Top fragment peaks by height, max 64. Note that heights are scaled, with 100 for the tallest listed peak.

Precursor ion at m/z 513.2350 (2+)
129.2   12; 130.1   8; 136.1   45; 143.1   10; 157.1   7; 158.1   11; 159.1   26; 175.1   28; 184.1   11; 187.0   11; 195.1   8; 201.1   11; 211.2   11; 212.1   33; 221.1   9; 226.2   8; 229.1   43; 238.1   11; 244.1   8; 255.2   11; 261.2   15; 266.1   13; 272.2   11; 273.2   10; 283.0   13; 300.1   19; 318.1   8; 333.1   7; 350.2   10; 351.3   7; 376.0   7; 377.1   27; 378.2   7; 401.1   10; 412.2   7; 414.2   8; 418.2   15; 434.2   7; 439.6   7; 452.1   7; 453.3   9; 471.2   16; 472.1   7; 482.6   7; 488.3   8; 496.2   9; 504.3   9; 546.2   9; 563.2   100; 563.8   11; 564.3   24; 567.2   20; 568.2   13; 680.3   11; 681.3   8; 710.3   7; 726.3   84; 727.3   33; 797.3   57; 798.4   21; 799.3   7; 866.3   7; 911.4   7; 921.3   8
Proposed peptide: NNAYWMAR
Probability correct: 99%
Modified residues: none | Theoretical neutral mass: 1024.4549 Da | Share of listed intensity explained: 56% | Bonds covered: 6 of 7 | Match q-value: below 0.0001 | Source protein: Lipase, class 3 (Tery_1685, Q114W8) | Order not shown by the fragments: M6-A7
Assignments: imm(Y) = 136.1, y1-H2O = 157.1, imm(W) = 159.1, y1 = 175.1, a2 = 201.1, b2-NH3 = 212.1, b2 = 229.1, a3 = 272.2, b3-NH3 = 283.0, b3 = 300.1, y3 = 377.1, y3 isotope = 378.2, prec-H2O++ = 504.3, y4 = 563.2, y5 = 726.3, y5 isotope = 727.3, y6 = 797.3, y6 isotope = 798.4, y7 = 911.4

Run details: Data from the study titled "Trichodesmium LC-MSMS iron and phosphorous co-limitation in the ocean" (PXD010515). The sample analysed here came from Trichodesmium erythraeum IMS101. Sample details: strain: IMS101. Digestion protease: trypsin. MS used: Orbitrap Fusion. MS2 resolution: low (0.5 m/z tolerance).